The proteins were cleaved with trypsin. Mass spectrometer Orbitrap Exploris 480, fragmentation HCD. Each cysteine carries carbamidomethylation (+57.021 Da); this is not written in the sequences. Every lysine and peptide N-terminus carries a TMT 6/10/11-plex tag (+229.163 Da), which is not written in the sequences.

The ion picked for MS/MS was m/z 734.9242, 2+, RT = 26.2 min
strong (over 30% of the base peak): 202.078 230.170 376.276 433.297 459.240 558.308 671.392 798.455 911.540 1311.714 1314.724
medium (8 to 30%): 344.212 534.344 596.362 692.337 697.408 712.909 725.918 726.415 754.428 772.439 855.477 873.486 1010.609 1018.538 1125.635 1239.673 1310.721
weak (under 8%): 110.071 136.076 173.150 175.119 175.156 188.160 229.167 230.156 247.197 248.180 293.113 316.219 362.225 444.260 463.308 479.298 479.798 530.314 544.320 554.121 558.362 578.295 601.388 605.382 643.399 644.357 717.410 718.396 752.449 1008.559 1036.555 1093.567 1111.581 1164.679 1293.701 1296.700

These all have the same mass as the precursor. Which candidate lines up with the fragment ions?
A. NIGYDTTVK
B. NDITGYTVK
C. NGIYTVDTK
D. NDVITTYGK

D; NDVITTYGK. How many b and y ions does each candidate match? 4 for A, 6 for B, 4 for C and 16 for D.

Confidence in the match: 0.99
Assigned peaks: 459.240 [b2], 230.170 [cleaved tag], 798.455 [y5], 558.308 [b3], 433.297 [y2], 671.392 [b4], 911.540 [y6], 376.276 [y1], 697.408 [y4], 1010.609 [y7], 596.362 [y3], 726.415 [precursor-17^2], 344.212 [b1], 725.918 [precursor-18^2], 772.439 [b5], 1125.635 [y8], 873.486 [b6], 754.428 [b5-18], 1018.538 [b7-18], 855.477 [b6-18], 136.076 [immonium Y], 1036.555 [b7], 1093.567 [b8], 530.314 [a3], 643.399 [a4], 316.219 [a1], 1008.559 [a7]